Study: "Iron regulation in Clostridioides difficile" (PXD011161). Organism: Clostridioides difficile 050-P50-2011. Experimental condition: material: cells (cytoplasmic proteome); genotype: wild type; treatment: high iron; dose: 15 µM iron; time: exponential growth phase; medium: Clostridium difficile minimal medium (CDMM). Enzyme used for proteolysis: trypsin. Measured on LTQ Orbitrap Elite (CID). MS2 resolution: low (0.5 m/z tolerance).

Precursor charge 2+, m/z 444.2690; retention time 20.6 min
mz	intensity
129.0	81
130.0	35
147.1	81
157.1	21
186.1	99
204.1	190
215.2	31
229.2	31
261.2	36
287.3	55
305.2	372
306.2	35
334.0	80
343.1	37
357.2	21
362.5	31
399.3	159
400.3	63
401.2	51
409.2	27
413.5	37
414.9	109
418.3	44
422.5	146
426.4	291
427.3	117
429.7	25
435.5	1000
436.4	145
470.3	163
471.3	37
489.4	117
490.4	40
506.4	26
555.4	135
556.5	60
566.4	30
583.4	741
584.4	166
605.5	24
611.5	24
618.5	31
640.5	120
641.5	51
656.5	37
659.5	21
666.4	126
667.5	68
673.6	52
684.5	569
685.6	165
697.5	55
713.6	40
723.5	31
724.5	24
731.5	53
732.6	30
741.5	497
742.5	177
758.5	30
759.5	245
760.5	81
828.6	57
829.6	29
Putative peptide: RIEAITGK [very strong]
PTMs: none
Theoretical neutral mass: 886.5236 Da
Matched intensity: 67%
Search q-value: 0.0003
Protein match: Alanine--tRNA ligase (alaS, Q18BE7)
Taxon: Clostridioides difficile
Residues whose order the peaks leave open: none
Ions assigned: 129.0 [a1+ or y1-H2O+] | 147.1 [y1+] | 204.1 [y2+] | 287.3 [y3-H2O+] | 305.2 [y3+] | 399.3 [b3+] | 418.3 [y4+] | 435.5 [precursor-H2O++] | 470.3 [b4+] | 489.4 [y5+] | 490.4 [y5+ iso1] | 555.4 [a5+] | 566.4 [b5-NH3+] | 583.4 [b5+] | 584.4 [b5+ iso1] | 618.5 [y6+] | 656.5 [a6+] | 666.4 [b6-H2O+] | 684.5 [b6+] | 685.6 [b6+ iso1] | 723.5 [b7-H2O+] | 731.5 [y7+] | 732.6 [y7+ iso1] | 741.5 [b7+] | 742.5 [b7+ iso1]